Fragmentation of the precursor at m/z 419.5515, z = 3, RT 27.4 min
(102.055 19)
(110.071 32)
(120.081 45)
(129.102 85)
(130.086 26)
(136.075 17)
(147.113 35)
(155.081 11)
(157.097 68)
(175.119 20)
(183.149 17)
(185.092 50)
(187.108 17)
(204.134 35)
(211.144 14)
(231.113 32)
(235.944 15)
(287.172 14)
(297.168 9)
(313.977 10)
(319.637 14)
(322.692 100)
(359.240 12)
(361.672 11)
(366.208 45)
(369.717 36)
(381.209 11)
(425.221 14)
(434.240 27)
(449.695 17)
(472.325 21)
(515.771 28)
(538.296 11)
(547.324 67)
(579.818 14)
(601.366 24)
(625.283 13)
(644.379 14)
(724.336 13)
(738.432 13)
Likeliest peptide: DHRNDIM(+15.99)LVK (90%)
Modifications: oxidation on M7
Calculated mass: 1255.6343 Da
Precursor mass error: -1.3 ppm
Cleavages seen: 4 of 9
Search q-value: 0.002
Species: Homo sapiens
Stretches of unproven order: H2-D5, I6-M7, L8-V9
Fragment matches:
(102.055 19) n/a
(110.071 32) imm H
(120.081 45) n/a
(129.102 85) y1-18
(130.086 26) y1-17
(136.075 17) n/a
(147.113 35) y1
(155.081 11) n/a
(157.097 68) n/a
(175.119 20) n/a
(183.149 17) n/a
(185.092 50) n/a
(187.108 17) n/a
(204.134 35) n/a
(211.144 14) n/a
(231.113 32) n/a
(235.944 15) n/a
(287.172 14) n/a
(297.168 9) n/a
(313.977 10) n/a
(319.637 14) b5^2
(322.692 100) n/a
(359.240 12) n/a
(361.672 11) n/a
(366.208 45) n/a
(369.717 36) n/a
(381.209 11) y9^3
(425.221 14) n/a
(434.240 27) n/a
(449.695 17) b7^2
(472.325 21) n/a
(515.771 28) n/a
(538.296 11) n/a
(547.324 67) n/a
(579.818 14) n/a
(601.366 24) n/a
(625.283 13) n/a
(644.379 14) n/a
(724.336 13) n/a
(738.432 13) n/a

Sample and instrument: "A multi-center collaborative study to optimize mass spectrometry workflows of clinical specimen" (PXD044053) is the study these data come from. The material is from Homo sapiens. Cleavage enzyme: trypsin. The technique used to fragment the peptides was HCD.